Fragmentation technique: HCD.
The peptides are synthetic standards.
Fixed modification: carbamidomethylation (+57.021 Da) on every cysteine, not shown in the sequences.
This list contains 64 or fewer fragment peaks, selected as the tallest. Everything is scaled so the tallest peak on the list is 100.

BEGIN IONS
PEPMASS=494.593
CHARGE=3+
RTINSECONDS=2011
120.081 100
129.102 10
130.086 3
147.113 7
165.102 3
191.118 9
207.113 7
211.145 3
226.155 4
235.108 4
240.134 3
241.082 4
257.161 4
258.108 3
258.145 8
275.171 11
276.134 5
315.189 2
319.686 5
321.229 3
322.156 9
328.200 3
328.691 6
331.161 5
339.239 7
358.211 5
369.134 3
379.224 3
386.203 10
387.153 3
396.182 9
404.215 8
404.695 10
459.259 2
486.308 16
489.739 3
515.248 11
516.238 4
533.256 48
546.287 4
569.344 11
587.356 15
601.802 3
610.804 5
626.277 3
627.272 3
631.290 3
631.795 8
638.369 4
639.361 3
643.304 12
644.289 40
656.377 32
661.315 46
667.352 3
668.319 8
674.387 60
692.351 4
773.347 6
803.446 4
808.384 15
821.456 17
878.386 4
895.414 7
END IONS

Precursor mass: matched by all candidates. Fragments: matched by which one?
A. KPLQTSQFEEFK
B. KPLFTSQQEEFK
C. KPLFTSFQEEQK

C fits best.

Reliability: 0.99
Ion assignments: 147.113 [y1], 275.171 [y2], 404.215 [y3], 533.256 [y4], 661.315 [y5], 331.161 [y5(2+)], 808.384 [y6], 404.695 [y6(2+)], 895.414 [y7], 226.155 [b2], 339.239 [b3], 486.308 [b4], 587.356 [b5], 674.387 [b6], 821.456 [b7], 129.102 [y1-18], 130.086 [y1-17], 257.161 [y2-18], 258.145 [y2-17], 386.203 [y3-18], 515.248 [y4-18], 643.304 [y5-18], 644.289 [y5-17], 322.156 [y5-18(2+)], 396.182 [y6-17(2+)], 878.386 [y7-17], 321.229 [b3-18], 569.344 [b5-18], 656.377 [b6-18], 328.691 [b6-18(2+)], 803.446 [b7-18], 207.113 [int. SF-28], 211.145 [int. PL], 235.108 [int. SF], 258.108 [int. QE], 276.134 [int. FQ], 358.211 [int. PLF], 387.153 [int. QEE], 459.259 [int. PLFT], 120.081 [immonium F]